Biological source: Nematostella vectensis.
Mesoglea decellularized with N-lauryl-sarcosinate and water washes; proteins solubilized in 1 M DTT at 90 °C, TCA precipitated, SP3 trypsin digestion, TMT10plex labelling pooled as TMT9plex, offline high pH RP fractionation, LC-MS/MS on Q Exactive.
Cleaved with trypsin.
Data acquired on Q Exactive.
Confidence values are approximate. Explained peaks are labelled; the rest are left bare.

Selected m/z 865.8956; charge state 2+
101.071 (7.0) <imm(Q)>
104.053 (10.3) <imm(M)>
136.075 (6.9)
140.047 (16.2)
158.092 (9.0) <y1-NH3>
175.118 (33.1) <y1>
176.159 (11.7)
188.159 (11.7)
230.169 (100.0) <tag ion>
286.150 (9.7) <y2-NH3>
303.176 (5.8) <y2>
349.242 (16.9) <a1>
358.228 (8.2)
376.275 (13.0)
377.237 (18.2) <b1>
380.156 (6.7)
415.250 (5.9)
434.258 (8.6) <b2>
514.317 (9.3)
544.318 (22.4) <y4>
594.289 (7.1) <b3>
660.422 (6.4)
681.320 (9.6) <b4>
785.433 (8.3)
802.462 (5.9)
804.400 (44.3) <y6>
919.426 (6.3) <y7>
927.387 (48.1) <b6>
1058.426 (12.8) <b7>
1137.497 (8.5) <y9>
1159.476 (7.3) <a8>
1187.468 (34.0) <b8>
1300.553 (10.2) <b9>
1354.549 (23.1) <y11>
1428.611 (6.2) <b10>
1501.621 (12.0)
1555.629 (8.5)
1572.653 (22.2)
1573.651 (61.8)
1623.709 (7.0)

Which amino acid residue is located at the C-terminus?
Arginine (R).

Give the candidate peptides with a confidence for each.
- [TMT6plex]-FGC[Carbamidomethyl]SMDMELQQR (prob. 99%)

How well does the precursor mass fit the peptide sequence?
Compared with the calculated m/z (865.8967), the error amounts to -1.3 ppm.

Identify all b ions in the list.
b1, b2, b3, b4, b6, b7, b8, b9 and b10.

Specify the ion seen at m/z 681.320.
m/z 681.320: b4, the first 4 residues (FGCS), charge 1+.